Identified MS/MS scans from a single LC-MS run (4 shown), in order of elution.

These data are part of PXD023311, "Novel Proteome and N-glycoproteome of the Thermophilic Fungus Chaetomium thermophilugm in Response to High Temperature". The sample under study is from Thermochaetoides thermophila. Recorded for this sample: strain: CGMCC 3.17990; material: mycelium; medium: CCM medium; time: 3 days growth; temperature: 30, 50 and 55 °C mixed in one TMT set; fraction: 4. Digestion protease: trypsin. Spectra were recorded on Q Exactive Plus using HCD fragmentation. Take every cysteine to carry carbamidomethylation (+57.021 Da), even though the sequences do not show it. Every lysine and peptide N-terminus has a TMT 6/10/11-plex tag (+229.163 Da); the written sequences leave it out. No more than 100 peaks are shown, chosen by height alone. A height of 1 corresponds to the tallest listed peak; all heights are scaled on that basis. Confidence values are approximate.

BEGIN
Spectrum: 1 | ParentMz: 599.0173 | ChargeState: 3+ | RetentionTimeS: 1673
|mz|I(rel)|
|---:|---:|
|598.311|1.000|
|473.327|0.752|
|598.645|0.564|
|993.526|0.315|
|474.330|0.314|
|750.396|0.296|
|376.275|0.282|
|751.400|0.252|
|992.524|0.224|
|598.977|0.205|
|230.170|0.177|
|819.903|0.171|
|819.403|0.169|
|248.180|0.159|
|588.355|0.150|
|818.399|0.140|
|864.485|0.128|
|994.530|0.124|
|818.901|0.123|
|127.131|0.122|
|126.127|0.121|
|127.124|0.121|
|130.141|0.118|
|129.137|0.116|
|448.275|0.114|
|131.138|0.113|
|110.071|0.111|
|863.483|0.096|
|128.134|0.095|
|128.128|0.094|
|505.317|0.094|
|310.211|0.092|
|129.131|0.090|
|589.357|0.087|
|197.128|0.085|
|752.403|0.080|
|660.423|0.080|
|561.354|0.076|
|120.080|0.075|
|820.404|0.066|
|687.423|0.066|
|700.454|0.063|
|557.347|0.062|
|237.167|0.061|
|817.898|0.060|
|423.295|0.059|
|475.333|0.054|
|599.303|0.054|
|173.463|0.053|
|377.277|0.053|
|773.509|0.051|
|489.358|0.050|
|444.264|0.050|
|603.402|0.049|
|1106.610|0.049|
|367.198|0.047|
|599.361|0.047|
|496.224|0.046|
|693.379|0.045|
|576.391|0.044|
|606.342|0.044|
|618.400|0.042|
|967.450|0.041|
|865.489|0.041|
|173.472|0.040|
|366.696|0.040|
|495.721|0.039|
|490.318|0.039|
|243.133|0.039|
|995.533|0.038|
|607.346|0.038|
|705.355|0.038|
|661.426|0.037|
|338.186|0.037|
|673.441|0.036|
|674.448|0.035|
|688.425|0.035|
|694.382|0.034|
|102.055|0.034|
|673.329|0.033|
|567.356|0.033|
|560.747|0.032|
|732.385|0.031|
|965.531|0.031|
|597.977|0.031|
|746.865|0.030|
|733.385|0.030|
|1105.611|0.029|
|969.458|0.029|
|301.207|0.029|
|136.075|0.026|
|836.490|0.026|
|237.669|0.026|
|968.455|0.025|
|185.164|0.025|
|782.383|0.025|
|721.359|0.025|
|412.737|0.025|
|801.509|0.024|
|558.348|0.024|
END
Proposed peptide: FASASGLELVDPK selected as M+3
Match confidence: 99%
Mods: only the fixed ones; Monoisotopic mass: 1791.0184 Da; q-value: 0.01; Protein match: Putative RNA splicing factor (CTHT_0010050, G0S0H6); Taxon: Chaetomium thermophilum
Identified fragments: 102.055 is immonium E, 120.080 is immonium F, 126.127 is reporter ion, 127.124 is reporter ion, 127.131 is reporter ion, 128.128 is reporter ion, 128.134 is reporter ion, 129.131 is reporter ion, 129.137 is reporter ion, 130.141 is reporter ion, 131.138 is reporter ion, 230.170 is cleaved tag, 237.167 is y(2)^2+, 237.669 is y(2)^2+ isotope, 376.275 is y(1), 377.277 is y(1) isotope, 448.275 is b(2), 473.327 is y(2), 474.330 is y(2) isotope, 475.333 is y(2) 2nd isotope, 588.355 is y(3), 589.357 is y(3) isotope, 606.342 is b(4), 607.346 is b(4) isotope, 687.423 is y(4), 688.425 is y(4) isotope, 693.379 is b(5), 694.382 is b(5) isotope, 732.385 is b(6)-H2O, 733.385 is b(6)-H2O isotope, 750.396 is b(6), 751.400 is b(6) isotope, 752.403 is b(6) 2nd isotope, 863.483 is b(7), 864.485 is b(7) isotope, 865.489 is b(7) 2nd isotope, 992.524 is b(8), 993.526 is b(8) isotope, 994.530 is b(8) 2nd isotope, 995.533 is b(8) 3rd isotope, 1105.611 is b(9), 1106.610 is b(9) isotope

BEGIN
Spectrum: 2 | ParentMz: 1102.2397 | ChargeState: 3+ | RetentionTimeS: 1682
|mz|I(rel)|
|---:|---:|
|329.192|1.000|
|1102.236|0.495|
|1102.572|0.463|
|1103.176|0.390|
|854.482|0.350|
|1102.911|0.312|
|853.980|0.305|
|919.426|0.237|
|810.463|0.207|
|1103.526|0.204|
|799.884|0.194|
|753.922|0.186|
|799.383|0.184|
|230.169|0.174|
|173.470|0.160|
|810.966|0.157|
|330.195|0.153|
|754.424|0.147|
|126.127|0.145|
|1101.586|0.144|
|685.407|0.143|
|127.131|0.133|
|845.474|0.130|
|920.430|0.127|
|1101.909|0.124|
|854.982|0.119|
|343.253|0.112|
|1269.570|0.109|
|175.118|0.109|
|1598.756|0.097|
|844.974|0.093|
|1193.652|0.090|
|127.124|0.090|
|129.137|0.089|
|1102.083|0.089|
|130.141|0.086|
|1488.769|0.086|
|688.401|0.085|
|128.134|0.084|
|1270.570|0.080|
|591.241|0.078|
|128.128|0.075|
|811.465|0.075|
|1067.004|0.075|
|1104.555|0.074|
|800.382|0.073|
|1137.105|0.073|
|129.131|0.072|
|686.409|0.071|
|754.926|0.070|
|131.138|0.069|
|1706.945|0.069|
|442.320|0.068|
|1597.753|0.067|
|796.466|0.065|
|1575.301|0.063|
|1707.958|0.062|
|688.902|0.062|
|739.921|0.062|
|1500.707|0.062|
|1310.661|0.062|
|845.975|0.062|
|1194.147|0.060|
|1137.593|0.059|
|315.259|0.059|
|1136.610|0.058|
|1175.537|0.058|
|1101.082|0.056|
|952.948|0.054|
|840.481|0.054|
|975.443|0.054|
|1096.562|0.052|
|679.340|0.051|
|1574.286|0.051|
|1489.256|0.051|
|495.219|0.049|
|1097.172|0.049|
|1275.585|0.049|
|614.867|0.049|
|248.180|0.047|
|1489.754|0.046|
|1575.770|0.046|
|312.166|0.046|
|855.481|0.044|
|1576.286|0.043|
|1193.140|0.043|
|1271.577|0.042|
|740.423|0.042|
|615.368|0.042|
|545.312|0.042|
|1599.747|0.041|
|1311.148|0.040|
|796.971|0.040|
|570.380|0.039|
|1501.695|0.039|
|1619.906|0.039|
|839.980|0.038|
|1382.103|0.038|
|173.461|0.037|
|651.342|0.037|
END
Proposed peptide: LVGADGKEFMLSPPQGDALPAGSYDPGR selected as M+1
Match confidence: 99%
Mods: only the fixed ones; Monoisotopic mass: 3302.7011 Da; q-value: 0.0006; Protein match: Aconitate hydratase, mitochondrial (CTHT_0048840, G0SB45); Taxon: Chaetomium thermophilum
Identified fragments: 126.127 is reporter ion, 127.124 is reporter ion, 127.131 is reporter ion, 128.128 is reporter ion, 128.134 is reporter ion, 129.131 is reporter ion, 129.137 is reporter ion, 130.141 is reporter ion, 131.138 is reporter ion, 175.118 is y(1), 230.169 is cleaved tag, 312.166 is y(3)-NH3, 315.259 is a(1), 329.192 is y(3), 330.195 is y(3) isotope, 343.253 is b(1), 442.320 is b(2), 495.219 is int(PPQGD), 570.380 is b(4), 591.241 is int(PAGSYD), 614.867 is b(8)^2+, 615.368 is b(8)^2+ isotope, 685.407 is b(5), 686.409 is b(5) isotope, 688.401 is b(9)^2+, 688.902 is b(9)^2+ isotope, 753.922 is b(10)^2+, 754.424 is b(10)^2+ isotope, 754.926 is b(10)^2+ 2nd isotope, 799.383 is y(16)^2+, 799.884 is y(16)^2+ isotope, 800.382 is y(16)^2+ 2nd isotope, 810.463 is b(11)^2+, 810.966 is b(11)^2+ isotope, 811.465 is b(11)^2+ 2nd isotope, 844.974 is b(12)-H2O^2+, 845.474 is b(12)-NH3^2+, 845.975 is b(12)-NH3^2+ isotope, 853.980 is b(12)^2+, 854.482 is b(12)^2+ isotope, 854.982 is b(12)^2+ 2nd isotope, 855.481 is b(12)^2+ 3rd isotope, 919.426 is y(9), 920.430 is y(9) isotope, 1101.909 is precursor^3+, 1102.236 is precursor^3+ isotope, 1102.572 is precursor^3+ 2nd isotope, 1102.911 is precursor^3+ 3rd isotope, 1136.610 is b(18)^2+, 1137.105 is b(18)^2+ isotope, 1193.140 is b(19)^2+, 1193.652 is b(19)^2+ isotope, 1194.147 is b(19)^2+ 2nd isotope, 1275.585 is y(13), 1500.707 is y(15), 1597.753 is y(16), 1598.756 is y(16) isotope, 1599.747 is y(16) 2nd isotope, 1619.906 is b(11), 1706.945 is b(12), 1707.958 is b(12) isotope

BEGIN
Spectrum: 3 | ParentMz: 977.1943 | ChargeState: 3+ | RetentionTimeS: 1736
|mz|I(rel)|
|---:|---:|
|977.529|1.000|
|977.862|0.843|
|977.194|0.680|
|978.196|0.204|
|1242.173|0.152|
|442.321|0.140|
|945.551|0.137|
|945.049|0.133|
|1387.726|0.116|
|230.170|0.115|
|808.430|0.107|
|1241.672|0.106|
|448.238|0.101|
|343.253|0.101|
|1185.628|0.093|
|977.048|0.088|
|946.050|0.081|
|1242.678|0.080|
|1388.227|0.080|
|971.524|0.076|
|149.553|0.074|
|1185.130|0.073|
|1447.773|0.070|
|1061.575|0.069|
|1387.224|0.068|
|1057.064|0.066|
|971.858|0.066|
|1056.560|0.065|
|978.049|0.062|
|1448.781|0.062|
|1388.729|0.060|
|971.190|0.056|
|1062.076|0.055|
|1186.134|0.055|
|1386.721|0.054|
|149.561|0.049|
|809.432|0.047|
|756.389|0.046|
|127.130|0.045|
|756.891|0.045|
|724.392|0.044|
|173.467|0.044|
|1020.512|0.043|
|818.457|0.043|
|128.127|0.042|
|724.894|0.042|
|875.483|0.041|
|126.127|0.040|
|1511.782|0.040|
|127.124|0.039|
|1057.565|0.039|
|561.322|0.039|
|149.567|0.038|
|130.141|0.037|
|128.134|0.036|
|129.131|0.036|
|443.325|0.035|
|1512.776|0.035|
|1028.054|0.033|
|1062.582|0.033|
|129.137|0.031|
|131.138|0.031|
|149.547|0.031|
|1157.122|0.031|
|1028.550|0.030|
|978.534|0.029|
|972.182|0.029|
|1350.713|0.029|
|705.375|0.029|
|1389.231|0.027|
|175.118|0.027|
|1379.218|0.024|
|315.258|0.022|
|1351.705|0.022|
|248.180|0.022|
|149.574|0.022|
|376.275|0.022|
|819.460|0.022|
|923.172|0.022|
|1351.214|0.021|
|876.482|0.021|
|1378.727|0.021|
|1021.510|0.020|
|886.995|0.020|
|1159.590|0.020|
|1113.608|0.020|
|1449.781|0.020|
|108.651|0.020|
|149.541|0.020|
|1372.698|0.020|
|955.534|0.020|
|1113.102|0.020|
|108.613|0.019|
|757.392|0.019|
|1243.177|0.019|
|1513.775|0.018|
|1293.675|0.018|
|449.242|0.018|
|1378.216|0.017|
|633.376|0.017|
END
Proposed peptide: W(diox)LGSLGPGEVAIVNVRPDGYVGSIGR
Match confidence: 90%
Mods: dioxidation on W1; Monoisotopic mass: 2928.5660 Da; Mass error: -1.7 ppm; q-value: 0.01; Protein match: Phenol 2-monooxygenase-like protein (CTHT_0053520, G0SDZ2); Taxon: Chaetomium thermophilum
Identified fragments: 126.127 is reporter ion, 127.124 is reporter ion, 127.130 is reporter ion, 128.127 is reporter ion, 128.134 is reporter ion, 129.131 is reporter ion, 129.137 is reporter ion, 130.141 is reporter ion, 131.138 is reporter ion, 175.118 is y(1), 230.170 is cleaved tag, 448.238 is b(1), 449.242 is b(1) isotope, 561.322 is b(2), 705.375 is b(4), 808.430 is y(8), 809.432 is y(8) isotope, 818.457 is b(5), 819.460 is b(5) isotope, 875.483 is b(6), 876.482 is b(6) isotope, 955.534 is b(16)^2+, 971.190 is precursor-H2O^3+, 971.524 is precursor-H2O^3+ isotope, 971.858 is precursor-H2O^3+ 2nd isotope, 977.194 is precursor^3+, 977.529 is precursor^3+ isotope, 977.862 is precursor^3+ 2nd isotope, 978.196 is precursor^3+ 3rd isotope, 1020.512 is y(10), 1021.510 is y(10) isotope, 1028.054 is y(20)^2+, 1028.550 is y(20)^2+ isotope, 1056.560 is y(21)^2+, 1057.064 is y(21)^2+ isotope, 1057.565 is y(21)^2+ 2nd isotope, 1061.575 is b(18)^2+, 1062.076 is b(18)^2+ isotope, 1062.582 is b(18)^2+ 2nd isotope, 1113.102 is y(22)^2+, 1113.608 is y(22)^2+ isotope, 1159.590 is y(11)-NH3, 1185.130 is y(24)^2+, 1185.628 is y(24)^2+ isotope, 1186.134 is y(24)^2+ 2nd isotope, 1241.672 is y(25)^2+, 1242.173 is y(25)^2+ isotope, 1242.678 is y(25)^2+ 2nd isotope, 1243.177 is y(25)^2+ 3rd isotope, 1372.698 is y(13)-NH3, 1378.216 is b(25)^2+, 1378.727 is b(25)^2+ isotope, 1379.218 is b(25)^2+ 2nd isotope

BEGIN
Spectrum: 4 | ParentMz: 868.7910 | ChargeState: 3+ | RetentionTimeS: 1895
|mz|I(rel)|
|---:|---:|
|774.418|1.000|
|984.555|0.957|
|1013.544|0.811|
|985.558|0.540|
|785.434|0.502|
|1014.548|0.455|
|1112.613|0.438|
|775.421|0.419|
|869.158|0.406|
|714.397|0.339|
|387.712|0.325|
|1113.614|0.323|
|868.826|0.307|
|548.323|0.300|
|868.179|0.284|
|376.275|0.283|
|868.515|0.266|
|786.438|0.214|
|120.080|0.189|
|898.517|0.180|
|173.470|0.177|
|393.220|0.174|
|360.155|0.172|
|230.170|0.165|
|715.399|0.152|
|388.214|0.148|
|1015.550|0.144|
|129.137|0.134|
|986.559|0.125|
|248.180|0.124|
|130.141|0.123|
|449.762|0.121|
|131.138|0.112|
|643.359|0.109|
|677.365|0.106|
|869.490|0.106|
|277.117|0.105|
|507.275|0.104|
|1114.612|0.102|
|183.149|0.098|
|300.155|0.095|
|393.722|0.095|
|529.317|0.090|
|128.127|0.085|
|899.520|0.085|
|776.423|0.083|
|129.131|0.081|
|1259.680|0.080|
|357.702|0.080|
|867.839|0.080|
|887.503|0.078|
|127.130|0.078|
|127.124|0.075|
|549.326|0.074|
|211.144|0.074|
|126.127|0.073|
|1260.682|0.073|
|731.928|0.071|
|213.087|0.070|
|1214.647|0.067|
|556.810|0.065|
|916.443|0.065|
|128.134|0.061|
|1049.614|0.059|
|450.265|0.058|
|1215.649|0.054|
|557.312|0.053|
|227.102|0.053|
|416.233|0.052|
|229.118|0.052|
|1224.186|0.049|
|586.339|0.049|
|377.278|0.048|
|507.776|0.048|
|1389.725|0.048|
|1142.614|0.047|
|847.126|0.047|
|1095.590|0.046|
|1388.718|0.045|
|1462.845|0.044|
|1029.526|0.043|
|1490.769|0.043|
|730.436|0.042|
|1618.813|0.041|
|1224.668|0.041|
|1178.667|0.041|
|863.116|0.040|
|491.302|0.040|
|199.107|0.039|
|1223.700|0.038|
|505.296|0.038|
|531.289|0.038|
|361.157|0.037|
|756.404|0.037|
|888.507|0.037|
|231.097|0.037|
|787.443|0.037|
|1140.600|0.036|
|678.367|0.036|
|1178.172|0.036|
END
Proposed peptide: GEIGGAALDVFETEPLPEGDK selected as M+2
Match confidence: 99%
Mods: only the fixed ones; Monoisotopic mass: 2601.3580 Da; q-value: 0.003; Protein match: D-isomer specific 2-hydroxyacid dehydrogenase NAD-binding domain-containing protein (CTHT_0064520, G0SEP8); Taxon: Chaetomium thermophilum
Identified fragments: 120.080 is immonium F, 126.127 is reporter ion, 127.124 is reporter ion, 127.130 is reporter ion, 128.127 is reporter ion, 128.134 is reporter ion, 129.131 is reporter ion, 129.137 is reporter ion, 130.141 is reporter ion, 131.138 is reporter ion, 183.149 is int(PL-CO), 199.107 is int(EP-CO), 211.144 is int(PL), 213.087 is int(ET-H2O), 227.102 is int(EP), 229.118 is int(LD), 230.170 is cleaved tag, 231.097 is int(ET), 277.117 is int(FE), 300.155 is int(EIG), 376.275 is y(1), 377.278 is y(1) isotope, 387.712 is y(5)^2+, 388.214 is y(5)^2+ isotope, 416.233 is b(2), 491.302 is y(2), 529.317 is b(3), 548.323 is y(3), 549.326 is y(3) isotope, 586.339 is b(4), 643.359 is b(5), 677.365 is y(4), 678.367 is y(4) isotope, 714.397 is b(6), 715.399 is b(6) isotope, 756.404 is y(5)-H2O, 774.418 is y(5), 775.421 is y(5) isotope, 776.423 is y(5) 2nd isotope, 785.434 is b(7), 786.438 is b(7) isotope, 787.443 is b(7) 2nd isotope, 887.503 is y(6), 888.507 is y(6) isotope, 898.517 is b(8), 899.520 is b(8) isotope, 984.555 is y(7), 985.558 is y(7) isotope, 986.559 is y(7) 2nd isotope, 1013.544 is b(9), 1014.548 is b(9) isotope, 1015.550 is b(9) 2nd isotope, 1095.590 is y(8)-H2O, 1112.613 is b(10), 1113.614 is b(10) isotope, 1114.612 is b(10) 2nd isotope, 1214.647 is y(9), 1215.649 is y(9) isotope, 1259.680 is b(11), 1260.682 is b(11) isotope, 1388.718 is b(12), 1389.725 is b(12) isotope, 1618.813 is b(14)